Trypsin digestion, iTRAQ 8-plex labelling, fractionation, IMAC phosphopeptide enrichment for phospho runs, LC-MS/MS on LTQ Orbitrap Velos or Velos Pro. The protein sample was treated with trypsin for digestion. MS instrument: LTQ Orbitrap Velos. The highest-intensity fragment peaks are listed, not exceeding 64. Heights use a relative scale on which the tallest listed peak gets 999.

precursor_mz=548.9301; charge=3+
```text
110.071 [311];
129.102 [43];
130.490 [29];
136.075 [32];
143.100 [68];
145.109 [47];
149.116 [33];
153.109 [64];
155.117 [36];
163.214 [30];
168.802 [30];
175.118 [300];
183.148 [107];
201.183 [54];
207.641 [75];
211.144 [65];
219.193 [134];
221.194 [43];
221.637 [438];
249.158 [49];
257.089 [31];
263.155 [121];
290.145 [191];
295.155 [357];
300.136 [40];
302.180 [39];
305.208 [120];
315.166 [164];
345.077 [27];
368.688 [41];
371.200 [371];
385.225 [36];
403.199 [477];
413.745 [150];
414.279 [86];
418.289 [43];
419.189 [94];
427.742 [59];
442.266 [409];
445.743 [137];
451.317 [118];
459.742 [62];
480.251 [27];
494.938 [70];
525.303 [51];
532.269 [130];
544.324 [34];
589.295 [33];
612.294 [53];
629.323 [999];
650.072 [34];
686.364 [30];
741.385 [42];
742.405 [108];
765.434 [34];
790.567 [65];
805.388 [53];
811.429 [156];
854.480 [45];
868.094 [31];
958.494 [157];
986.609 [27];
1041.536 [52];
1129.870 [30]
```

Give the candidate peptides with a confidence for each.
1. (itraq8)-HM(ox)FS(ph)IPIEDR - 99%

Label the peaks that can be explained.
110.07,Imm-H
175.12,y1
183.15,internal IP-28
211.14,internal IP
221.64,b1^2
290.15,y2
295.16,b2^2
315.17,y5^2
368.69,b3^2
403.20,b4-98^2
414.28,a1
419.19,y3
442.27,b1
459.74,b5-98^2
525.30,b2-64
532.27,y4
589.30,b2
612.29,y5-17
629.32,y5
742.41,y6
805.39,b4-98
811.43,y7-98
958.49,y8-98